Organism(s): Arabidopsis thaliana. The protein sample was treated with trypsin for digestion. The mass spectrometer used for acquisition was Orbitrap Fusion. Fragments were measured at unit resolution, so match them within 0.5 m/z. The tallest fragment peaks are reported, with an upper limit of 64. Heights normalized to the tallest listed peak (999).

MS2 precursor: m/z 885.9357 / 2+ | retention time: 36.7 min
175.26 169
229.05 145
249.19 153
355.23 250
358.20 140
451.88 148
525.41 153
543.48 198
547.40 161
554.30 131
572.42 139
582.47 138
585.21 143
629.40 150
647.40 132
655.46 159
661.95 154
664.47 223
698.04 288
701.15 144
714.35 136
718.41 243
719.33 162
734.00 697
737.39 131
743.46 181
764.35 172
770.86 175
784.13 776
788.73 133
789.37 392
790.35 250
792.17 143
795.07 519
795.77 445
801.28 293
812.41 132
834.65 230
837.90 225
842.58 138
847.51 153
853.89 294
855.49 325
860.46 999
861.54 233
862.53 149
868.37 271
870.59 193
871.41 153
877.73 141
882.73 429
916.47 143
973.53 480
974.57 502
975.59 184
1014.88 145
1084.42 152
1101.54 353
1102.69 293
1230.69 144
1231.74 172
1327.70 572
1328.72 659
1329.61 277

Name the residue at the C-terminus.
Residue: arginine (R).

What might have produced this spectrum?
VETNPEQLAAASAQADR, probability 99%

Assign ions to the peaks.
y1: 175.26
b2: 229.05
y6: 647.40
y13++: 664.47
y7: 718.41
y8: 789.37
y8 iso1: 790.35
y9: 860.46
y9 iso1: 861.54
y10: 973.53
y11: 1101.54
y11 iso1: 1102.69
y12: 1230.69
y13: 1327.70

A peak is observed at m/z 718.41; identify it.
Identity of m/z 718.41: y7 - the last 7 residues (ASAQADR), charge 1+.